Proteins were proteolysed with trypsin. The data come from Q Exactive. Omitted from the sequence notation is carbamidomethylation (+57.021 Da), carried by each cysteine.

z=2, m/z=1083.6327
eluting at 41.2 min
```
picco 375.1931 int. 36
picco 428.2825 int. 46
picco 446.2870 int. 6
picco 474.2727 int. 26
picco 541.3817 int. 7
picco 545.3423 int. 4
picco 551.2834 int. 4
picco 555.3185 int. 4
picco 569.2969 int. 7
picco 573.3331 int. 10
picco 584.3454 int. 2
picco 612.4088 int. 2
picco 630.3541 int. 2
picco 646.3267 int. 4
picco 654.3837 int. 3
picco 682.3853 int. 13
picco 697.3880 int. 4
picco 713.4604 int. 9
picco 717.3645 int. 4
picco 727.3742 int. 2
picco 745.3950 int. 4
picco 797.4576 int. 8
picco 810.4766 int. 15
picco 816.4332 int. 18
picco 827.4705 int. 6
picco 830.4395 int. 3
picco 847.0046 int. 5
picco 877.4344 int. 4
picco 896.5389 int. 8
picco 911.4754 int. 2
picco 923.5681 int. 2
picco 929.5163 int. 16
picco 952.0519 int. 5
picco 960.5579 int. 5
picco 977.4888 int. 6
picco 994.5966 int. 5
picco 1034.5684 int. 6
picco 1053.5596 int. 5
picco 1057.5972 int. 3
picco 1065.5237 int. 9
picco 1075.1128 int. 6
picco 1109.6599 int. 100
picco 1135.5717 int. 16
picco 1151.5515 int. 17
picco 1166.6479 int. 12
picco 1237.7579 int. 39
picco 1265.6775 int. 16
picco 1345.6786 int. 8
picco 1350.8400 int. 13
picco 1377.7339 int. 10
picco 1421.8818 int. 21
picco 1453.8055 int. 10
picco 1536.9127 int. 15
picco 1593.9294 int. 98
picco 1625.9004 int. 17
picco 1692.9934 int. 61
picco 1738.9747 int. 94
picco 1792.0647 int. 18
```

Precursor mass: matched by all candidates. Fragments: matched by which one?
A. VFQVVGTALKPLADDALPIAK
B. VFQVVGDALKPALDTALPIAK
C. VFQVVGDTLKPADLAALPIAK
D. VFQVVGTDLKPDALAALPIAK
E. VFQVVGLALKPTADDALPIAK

B - VFQVVGDALKPALDTALPIAK.

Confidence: very high, 99%
Matched peaks: 428.2825 y_4 | 612.4088 y_6 | 713.4604 y_7 | 1109.6599 y_11 | 1237.7579 y_12 | 1350.8400 y_13 | 1421.8818 y_14 | 1536.9127 y_15 | 1593.9294 y_16 | 797.4576 y_16 2+ | 1692.9934 y_17 | 847.0046 y_17 2+ | 1792.0647 y_18 | 896.5389 y_18 2+ | 960.5579 y_19 2+ | 474.2727 b_4 | 573.3331 b_5 | 630.3541 b_6 | 745.3950 b_7 | 816.4332 b_8 | 929.5163 b_9 | 1057.5972 b_10 | 1453.8055 b_14 | 1625.9004 b_16 | 1738.9747 b_17 | 810.4766 y_8-H2O | 923.5681 y_9-H2O | 994.5966 y_10-H2O | 952.0519 y_19-NH3 2+ | 555.3185 b_5-H2O | 727.3742 b_7-H2O | 545.3423 a_5 | 1075.1128 parent-NH3 2+ | 569.2969 internal PALDTA